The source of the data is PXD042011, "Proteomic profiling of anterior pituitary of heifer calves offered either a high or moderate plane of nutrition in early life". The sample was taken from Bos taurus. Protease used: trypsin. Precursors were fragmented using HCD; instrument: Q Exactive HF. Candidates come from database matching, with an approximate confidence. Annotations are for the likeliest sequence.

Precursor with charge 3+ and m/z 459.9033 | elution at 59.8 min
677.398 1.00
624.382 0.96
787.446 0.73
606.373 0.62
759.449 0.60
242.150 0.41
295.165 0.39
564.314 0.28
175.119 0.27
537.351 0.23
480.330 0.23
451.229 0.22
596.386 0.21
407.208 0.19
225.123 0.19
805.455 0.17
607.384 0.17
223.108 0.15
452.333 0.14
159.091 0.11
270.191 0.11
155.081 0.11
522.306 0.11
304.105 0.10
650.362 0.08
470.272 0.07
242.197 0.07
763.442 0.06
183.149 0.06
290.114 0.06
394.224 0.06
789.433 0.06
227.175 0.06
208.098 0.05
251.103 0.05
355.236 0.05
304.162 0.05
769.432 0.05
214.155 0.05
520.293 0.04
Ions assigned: 175.12 [y1 +R] | 407.21 [y3 +MT] | 520.29 [y4 +I] | 304.16 [y5^2 +S] | 470.27 [b4] | 295.17 [y5-H2O^2] | 159.09 [W immonium]
Rank 1: ARELWDSIMTR [0.90]
Theoretical neutral mass: 1376.6871 Da
Share of listed intensity explained: 13%
Backbone bonds with an ion: 5 of 10
Protein match: Spliceosome associated factor 3, U4/U6 recycling protein (SART3, A0ABI0NTJ2)
Protein positions: 492-502
Precursor neutral mass: 1376.688 Da